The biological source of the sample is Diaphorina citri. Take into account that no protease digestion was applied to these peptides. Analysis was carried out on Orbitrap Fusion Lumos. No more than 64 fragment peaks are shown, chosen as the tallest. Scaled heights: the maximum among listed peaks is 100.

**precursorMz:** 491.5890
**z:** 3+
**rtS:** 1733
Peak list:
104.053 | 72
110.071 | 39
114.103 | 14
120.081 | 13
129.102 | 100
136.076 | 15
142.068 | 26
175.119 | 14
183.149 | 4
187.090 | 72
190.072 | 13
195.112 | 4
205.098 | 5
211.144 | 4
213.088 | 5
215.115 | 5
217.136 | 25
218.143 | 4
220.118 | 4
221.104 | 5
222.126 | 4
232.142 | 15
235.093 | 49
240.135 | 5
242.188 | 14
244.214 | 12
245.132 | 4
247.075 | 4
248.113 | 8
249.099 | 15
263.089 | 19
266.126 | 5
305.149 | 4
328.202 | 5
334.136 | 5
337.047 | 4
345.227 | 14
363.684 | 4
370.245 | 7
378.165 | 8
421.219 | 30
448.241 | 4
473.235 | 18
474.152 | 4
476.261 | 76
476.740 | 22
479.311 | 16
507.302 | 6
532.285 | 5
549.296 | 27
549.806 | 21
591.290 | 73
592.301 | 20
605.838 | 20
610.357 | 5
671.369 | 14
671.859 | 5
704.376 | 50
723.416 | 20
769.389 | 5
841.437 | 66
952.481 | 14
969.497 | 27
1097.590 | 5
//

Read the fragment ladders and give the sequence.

The precursor has m/z 491.5890 and charge 3+, which gives a neutral mass of 1471.745 Da.

Reading the y ions from the C-terminus, with water plus a proton (19.018) as the start:
y1 175.119: +156.101 = R
y2 232.142: +57.023 = G
y3 345.227: +113.085 = L/I
y4 476.261: +131.034 = M
y5 591.290: +115.029 = D
y6 704.376: +113.086 = L/I
y7 841.437: +137.061 = H
y8 969.497: +128.060 = Q
y9 1097.590: +128.093 = K
The whole peptide (MH+) lies 375.16 above the last y ion, matching residues not identified by this step

b-ion ladder, read starting at the N-terminus, from a single proton (1.007):
b2 263.089: +262.082 = a gap that fits D + F, or D + M(+15.99), or M + M (order open)
b ion 769.389: +506.300 = residues not identified by this step

Joining the ladders at b 263.089 and y 1097.590: 113.08 = L/I

What the steps support is <gap 262.082>LKQHLDMLGR; they leave the rest open. Each L may be isoleucine.

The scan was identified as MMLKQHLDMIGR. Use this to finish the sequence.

- MM: calculated 262.081, observed 262.082
The whole peptide comes to 1471.746 Da, against 1471.745 measured.

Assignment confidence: 99%
Explained peaks:
* 104.053 = immonium M
* 110.071 = immonium H
* 175.119 = y1
* 215.115 = y2-17
* 217.136 = ML-28 internal
* 232.142 = y2
* 235.093 = a2
* 242.188 = LK internal
* 245.132 = ML internal
* 247.075 = DM internal
* 263.089 = b2
* 266.126 = QH internal
* 328.202 = y3-17
* 345.227 = y3
* 370.245 = LKQ internal
* 421.219 = y7^2
* 476.261 = y4
* 476.740 = y8-17^2
* 507.302 = LKQH internal
* 549.296 = y9^2
* 591.290 = y5
* 605.838 = y10^2
* 671.369 = y11^2
* 704.376 = y6
* 769.389 = b6
* 841.437 = y7
* 952.481 = y8-17
* 969.497 = y8
* 1097.590 = y9